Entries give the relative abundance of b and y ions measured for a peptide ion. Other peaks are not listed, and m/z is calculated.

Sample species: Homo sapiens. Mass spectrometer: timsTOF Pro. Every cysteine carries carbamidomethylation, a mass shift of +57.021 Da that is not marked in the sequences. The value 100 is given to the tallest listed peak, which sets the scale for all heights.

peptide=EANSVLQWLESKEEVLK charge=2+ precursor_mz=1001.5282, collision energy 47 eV
(260.197,52%) <y2>
(359.265,36%) <y3>
(402.162,32%) <b4>
(488.308,31%) <y4>
(501.230,100%) <b5>
(614.314,92%) <b6>
(617.350,30%) <y5>
(742.373,25%) <b7>
(745.445,24%) <y6>
(832.477,41%) <y7>
(928.452,50%) <b8>
(961.520,58%) <y8>
(1041.536,34%) <b9>
(1074.604,24%) <y9>
(1260.683,10%) <y10>
(1388.742,58%) <y11>

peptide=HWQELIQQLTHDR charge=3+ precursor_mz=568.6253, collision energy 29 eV
(290.146,100%) <y2>
(427.205,24%) <y3>
(468.240,38%) <b7^2+>
(528.253,23%) <y4>
(532.270,50%) <b8^2+>
(581.247,24%) <b4>
(639.336,21%) <b10^2+>
(690.865,84%) <y11^2+>
(694.331,27%) <b5>
(707.865,50%) <b11^2+>
(765.378,62%) <b12^2+>
(769.395,53%) <y6>
(807.415,40%) <b6>
(897.454,42%) <y7>
(935.473,30%) <b7>
(1010.538,20%) <y8>
(1063.532,20%) <b8>

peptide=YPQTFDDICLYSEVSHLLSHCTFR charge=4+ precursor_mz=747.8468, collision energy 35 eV
(261.123,57%) <b2>
(360.666,49%) <y5^2+>
(389.182,42%) <b3>
(423.235,28%) <y3>
(460.724,42%) <y7^2+>
(490.230,23%) <b4>
(517.266,46%) <y8^2+>
(583.266,20%) <y4>
(585.795,50%) <y9^2+>
(629.311,100%) <y10^2+>
(637.298,21%) <b5>
(678.846,65%) <y11^2+>
(720.325,74%) <y5>
(743.367,83%) <y12^2+>
(752.325,56%) <b6>
(786.883,91%) <y13^2+>
(807.357,46%) <y6>
(867.352,73%) <b7>
(868.415,96%) <y14^2+>
(920.441,75%) <y7>
(924.957,42%) <y15^2+>
(978.428,27%) <b16^2+>
(980.436,10%) <b8>
(1004.972,100%) <y16^2+>
(1033.525,12%) <y8>
(1140.467,53%) <b9>
(1170.584,69%) <y9>
(1253.551,59%) <b10>
(1257.616,11%) <y10>
(1356.684,25%) <y11>
(1407.630,31%) <b23^2+>

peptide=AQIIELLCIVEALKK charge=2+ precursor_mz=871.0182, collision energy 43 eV
(200.103,33%) <b2>
(275.208,20%) <y2>
(313.187,100%) <b3>
(388.292,39%) <y3>
(426.271,16%) <b4>
(459.329,29%) <y4>
(555.314,44%) <b5>
(588.372,37%) <y5>
(668.398,50%) <b6>
(687.440,28%) <y6>
(781.482,32%) <b7>
(800.524,41%) <y7>
(941.512,25%) <b8>
(960.555,40%) <y8>
(1054.597,10%) <b9>
(1073.639,32%) <y9>
(1153.665,13%) <b10>
(1186.723,13%) <y10>
(1315.765,5%) <y11>
(1428.849,11%) <y12>
(1541.933,17%) <y13>

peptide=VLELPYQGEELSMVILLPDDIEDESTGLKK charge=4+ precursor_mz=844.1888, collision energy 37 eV
(342.202,44%) <b3>
(388.292,10%) <y3>
(439.235,10%) <y8^2+>
(445.313,15%) <y4>
(455.286,22%) <b4>
(552.339,5%) <b5>
(617.812,24%) <y11^2+>
(633.393,5%) <y6>
(675.325,21%) <y12^2+>
(715.403,13%) <b6>
(723.852,100%) <y13^2+>
(762.436,19%) <y7>
(780.394,27%) <y14^2+>
(836.936,42%) <y15^2+>
(843.461,18%) <b7>
(877.463,21%) <y8>
(893.478,23%) <y16^2+>
(943.012,23%) <y17^2+>
(1006.505,6%) <y9>
(1008.532,11%) <y18^2+>
(1029.525,25%) <b9>
(1052.048,13%) <y19^2+>
(1108.590,33%) <y20^2+>
(1119.589,10%) <y10>
(1173.111,5%) <y21^2+>
(1358.684,21%) <b12>
(1446.696,5%) <y13>

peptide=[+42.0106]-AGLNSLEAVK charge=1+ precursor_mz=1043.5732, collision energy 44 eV
(284.160,27%) <b3>
(317.218,72%) <y3>
(398.203,33%) <b4>
(446.261,78%) <y4>
(485.235,78%) <b5>
(559.345,12%) <y5>
(598.320,82%) <b6>
(646.377,59%) <y6>
(727.362,80%) <b7>
(760.420,58%) <y7>
(798.399,100%) <b8>
(897.468,13%) <b9>
(930.525,12%) <y9>